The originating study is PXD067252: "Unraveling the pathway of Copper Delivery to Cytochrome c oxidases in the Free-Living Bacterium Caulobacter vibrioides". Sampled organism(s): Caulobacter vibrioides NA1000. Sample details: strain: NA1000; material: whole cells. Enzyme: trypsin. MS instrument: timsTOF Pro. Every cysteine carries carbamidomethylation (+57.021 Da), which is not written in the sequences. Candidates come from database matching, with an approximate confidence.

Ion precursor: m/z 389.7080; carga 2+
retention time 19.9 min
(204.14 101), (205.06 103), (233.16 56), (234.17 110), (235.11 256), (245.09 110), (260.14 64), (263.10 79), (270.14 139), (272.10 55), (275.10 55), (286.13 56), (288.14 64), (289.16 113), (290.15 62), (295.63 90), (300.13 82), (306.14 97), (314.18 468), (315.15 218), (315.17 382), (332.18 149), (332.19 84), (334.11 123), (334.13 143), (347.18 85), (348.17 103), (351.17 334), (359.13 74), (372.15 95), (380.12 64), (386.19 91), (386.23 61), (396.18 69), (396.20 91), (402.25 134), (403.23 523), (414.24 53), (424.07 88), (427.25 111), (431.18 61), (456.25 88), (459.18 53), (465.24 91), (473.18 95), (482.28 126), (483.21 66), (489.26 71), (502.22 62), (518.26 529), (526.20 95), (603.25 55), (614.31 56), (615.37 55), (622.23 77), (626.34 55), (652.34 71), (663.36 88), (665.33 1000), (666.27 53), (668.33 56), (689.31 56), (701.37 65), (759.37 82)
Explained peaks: 204.14: y2+; 233.16: a2+; 314.18: y3-H2O+; 315.17: y3-NH3+; 372.15: internal-DAQG; 403.23: y4+; 518.26: y5+; 665.33: y6+
Possible sequences:
- LFDAQGK 50%
- IFDAQGK 50%
Precursor neutral mass: 777.401 Da